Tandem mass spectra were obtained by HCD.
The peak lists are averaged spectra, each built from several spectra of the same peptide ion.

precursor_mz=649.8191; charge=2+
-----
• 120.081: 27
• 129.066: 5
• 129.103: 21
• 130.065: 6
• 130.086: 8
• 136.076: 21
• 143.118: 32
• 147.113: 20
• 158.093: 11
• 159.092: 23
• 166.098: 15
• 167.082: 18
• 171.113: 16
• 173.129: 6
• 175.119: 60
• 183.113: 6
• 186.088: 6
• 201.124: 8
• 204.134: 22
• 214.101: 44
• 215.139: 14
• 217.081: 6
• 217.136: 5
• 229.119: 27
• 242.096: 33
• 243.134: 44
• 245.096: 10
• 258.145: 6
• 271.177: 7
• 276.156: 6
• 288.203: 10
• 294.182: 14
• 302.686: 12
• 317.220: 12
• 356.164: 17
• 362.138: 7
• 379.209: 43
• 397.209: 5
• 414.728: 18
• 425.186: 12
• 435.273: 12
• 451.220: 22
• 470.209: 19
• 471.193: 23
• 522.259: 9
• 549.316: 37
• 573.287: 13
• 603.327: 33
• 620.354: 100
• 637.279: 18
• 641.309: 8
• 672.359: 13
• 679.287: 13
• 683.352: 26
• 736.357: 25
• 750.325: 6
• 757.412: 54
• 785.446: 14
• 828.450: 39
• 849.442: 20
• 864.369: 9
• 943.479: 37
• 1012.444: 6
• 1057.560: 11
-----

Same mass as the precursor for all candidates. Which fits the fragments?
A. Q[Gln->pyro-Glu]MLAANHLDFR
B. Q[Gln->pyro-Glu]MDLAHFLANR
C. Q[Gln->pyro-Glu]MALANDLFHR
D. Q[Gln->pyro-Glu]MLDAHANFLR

D fits best.

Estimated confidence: very strong, 99%
Fragment annotation:
620.354  y5+
175.119  y1+
757.412  y6+
379.209  y6++
828.450  y7+
549.316  y4+
943.479  y8+
603.327  y5-NH3+
120.081  immonium F
229.119  int. LD
471.193  b4+
470.209  int. HANF
414.728  y7++
356.164  b3+
679.287  b6+
435.273  y3+
158.093  y1-NH3+
288.203  y2+
864.369  b8+
641.309  parent-NH3++
201.124  int. LD-CO
271.177  y2-NH3+
750.325  b7+
186.088  int. AN